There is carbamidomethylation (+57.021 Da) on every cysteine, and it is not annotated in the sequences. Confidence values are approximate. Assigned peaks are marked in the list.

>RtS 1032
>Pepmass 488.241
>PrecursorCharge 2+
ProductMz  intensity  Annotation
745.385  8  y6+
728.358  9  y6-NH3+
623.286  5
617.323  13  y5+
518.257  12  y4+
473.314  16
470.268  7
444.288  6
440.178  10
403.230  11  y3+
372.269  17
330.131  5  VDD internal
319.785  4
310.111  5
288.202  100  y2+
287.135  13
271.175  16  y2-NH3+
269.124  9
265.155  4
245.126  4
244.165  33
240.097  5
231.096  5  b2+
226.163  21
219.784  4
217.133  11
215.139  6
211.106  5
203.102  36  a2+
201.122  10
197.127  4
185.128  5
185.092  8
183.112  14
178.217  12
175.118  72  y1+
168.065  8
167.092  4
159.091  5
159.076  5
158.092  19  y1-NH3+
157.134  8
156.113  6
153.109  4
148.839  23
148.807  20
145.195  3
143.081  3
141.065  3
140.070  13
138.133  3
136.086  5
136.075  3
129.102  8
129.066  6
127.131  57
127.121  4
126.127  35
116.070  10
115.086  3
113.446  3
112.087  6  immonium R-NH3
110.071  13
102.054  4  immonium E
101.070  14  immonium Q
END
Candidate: TEQVDDIR, secure, 99%
Chemical formula: C39H66N12O17
Calculated mass: 974.4669 Da
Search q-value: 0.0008
Species: Actinosynnema pretiosum

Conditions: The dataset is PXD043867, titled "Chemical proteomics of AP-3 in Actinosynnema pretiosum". The sample material stems from Actinosynnema pretiosum. Conditions of this sample: strain: ATCC 31280; material: mycelium cell lysate; genotype: wild type; extract: photoaffinity probe pull-down, streptavidin enrichment; tmt mix: dead-YNE control probe (126) and QG-YNE AP-3 probe (127). Protease for the digest: trypsin. Instrument: Orbitrap Fusion Lumos; fragmentation: HCD.